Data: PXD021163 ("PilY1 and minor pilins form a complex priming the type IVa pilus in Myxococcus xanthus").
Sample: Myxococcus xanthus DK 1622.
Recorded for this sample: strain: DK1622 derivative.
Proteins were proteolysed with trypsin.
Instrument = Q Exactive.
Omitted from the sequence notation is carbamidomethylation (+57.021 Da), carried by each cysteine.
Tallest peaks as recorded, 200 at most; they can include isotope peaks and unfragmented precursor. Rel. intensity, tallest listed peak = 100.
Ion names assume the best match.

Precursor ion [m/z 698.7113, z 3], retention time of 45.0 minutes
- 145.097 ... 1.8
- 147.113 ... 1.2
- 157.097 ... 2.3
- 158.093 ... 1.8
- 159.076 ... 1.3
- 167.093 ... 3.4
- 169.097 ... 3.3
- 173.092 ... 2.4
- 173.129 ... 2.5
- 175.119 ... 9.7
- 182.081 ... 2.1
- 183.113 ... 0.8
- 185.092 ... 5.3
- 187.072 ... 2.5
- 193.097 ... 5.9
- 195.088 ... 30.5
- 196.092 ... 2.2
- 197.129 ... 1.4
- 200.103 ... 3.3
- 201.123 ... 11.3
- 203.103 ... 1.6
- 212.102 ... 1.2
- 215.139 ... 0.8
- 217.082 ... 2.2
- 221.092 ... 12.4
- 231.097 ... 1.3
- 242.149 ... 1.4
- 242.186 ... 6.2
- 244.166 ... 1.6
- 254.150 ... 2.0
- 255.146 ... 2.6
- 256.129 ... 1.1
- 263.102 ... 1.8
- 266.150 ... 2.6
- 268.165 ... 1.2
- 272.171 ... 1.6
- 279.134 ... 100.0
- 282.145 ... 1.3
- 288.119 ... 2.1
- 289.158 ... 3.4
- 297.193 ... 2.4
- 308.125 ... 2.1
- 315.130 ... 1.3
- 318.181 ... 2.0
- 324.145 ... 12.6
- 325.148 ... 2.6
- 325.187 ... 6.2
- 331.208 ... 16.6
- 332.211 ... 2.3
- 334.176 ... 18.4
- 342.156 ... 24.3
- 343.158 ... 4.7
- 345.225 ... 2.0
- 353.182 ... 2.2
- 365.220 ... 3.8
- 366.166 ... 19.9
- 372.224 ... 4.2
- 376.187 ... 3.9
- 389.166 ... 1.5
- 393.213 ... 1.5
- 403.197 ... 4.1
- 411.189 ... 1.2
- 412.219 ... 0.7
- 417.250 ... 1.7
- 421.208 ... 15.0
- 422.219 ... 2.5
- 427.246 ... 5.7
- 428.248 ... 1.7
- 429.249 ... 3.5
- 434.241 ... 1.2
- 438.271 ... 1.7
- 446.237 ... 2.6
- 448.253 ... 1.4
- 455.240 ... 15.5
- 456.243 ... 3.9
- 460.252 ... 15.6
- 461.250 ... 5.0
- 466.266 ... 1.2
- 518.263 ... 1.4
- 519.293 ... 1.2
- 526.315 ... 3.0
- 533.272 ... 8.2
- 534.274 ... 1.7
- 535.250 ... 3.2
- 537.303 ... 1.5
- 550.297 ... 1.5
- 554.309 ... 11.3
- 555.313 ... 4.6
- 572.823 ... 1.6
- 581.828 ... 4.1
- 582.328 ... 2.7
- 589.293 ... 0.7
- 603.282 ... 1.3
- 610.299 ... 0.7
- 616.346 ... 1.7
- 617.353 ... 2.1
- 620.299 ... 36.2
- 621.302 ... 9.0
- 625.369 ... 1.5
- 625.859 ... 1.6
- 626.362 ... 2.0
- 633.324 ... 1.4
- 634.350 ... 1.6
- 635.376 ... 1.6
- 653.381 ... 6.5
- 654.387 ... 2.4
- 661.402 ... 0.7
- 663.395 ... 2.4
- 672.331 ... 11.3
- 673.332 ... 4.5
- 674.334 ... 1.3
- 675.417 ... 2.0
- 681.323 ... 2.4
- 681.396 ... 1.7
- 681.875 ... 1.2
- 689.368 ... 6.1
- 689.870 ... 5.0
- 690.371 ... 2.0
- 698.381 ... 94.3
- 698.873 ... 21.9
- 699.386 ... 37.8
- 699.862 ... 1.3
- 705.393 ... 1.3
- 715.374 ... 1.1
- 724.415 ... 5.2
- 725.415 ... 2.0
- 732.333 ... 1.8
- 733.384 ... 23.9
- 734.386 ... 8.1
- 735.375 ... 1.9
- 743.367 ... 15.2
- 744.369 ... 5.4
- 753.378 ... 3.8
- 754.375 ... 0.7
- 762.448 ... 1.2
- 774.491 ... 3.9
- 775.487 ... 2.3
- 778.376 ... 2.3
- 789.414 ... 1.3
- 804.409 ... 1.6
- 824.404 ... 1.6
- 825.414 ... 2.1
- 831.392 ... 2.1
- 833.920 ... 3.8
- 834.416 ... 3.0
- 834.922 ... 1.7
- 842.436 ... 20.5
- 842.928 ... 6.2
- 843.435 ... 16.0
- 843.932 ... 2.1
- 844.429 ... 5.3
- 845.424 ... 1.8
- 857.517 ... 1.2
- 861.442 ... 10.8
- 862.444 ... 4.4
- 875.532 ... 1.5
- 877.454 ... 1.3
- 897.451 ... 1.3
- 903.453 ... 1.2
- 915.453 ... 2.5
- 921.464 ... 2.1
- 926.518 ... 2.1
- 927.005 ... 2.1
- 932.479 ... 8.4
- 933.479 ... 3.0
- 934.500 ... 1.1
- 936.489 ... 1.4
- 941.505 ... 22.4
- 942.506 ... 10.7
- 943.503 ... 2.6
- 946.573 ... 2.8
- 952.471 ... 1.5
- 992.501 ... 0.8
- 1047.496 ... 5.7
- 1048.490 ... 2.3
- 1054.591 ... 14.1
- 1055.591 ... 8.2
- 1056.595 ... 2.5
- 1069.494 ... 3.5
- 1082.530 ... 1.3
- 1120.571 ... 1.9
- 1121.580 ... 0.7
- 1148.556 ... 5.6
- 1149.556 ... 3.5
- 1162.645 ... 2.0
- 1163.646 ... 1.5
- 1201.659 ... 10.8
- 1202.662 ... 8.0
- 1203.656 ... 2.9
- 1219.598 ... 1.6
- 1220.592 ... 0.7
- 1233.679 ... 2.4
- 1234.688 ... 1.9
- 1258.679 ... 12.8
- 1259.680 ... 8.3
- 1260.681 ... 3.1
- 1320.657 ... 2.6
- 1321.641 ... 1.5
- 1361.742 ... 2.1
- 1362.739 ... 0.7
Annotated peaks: 175.119 (y_1) | 331.208 (y_3) | 446.237 (y_4) | 533.272 (y_5) | 620.299 (y_6) | 733.384 (y_7) | 861.442 (y_8) | 932.479 (y_9) | 1148.556 (y_11) | 1219.598 (y_12) | 610.299 (y_12^2+) | 242.186 (b_2) | 675.417 (b_7) | 774.491 (b_8) | 875.532 (b_9) | 438.271 (b_9^2+) | 946.573 (b_10) | 1162.645 (b_12) | 581.828 (b_12^2+) | 1233.679 (b_13) | 617.353 (b_13^2+) | 1361.742 (b_14) | 158.093 (y_1-NH3) | 715.374 (y_7-H2O) | 422.219 (y_8-H2O^2+) | 915.453 (y_9-NH3) | 833.920 (y_17-H2O^2+) | 197.129 (b_4-NH3^2+) | 857.517 (b_9-H2O) | 572.823 (b_12-H2O^2+) | 266.150 (internal PAP) | 268.165 (internal PAV) | 288.119 (internal ATD) | 297.193 (internal KPA) | 315.130 (internal DAQ) | 365.220 (internal PPAV) | 389.166 (internal TATD) | 434.241 (internal PAPPA) | 466.266 (internal PPAVT) | 537.303 (internal PPAVTA) | 332.211 (y_3 isotope) | 534.274 (y_5 isotope) | 582.328 (b_12^2+ isotope) | 621.302 (y_6 isotope) | 734.386 (y_7 isotope) | 834.416 (y_17-H2O^2+ isotope) | 834.922 (y_17-H2O^2+ 2nd isotope) | 862.444 (y_8 isotope) | 933.479 (y_9 isotope) | 1149.556 (y_11 isotope) | 1163.646 (b_12 isotope) | 1220.592 (y_12 isotope) | 1234.688 (b_13 isotope) | 1362.739 (b_14 isotope)
Likeliest peptide: IKPAPPAVTATDAQLSSDGVR 0.99
PTMs: none; Matched intensity: 21%; Cleavages seen: 13 of 20; From protein: Gamma-butyrobetaine hydroxylase-like N-terminal domain-containing protein (MXAN_2060, Q1DAN4); Species: Myxococcus xanthus; Measured neutral mass: 2093.112 Da; Order not fixed by the main ion series: I1-K2, P3-A7, T11-D12, G19-V20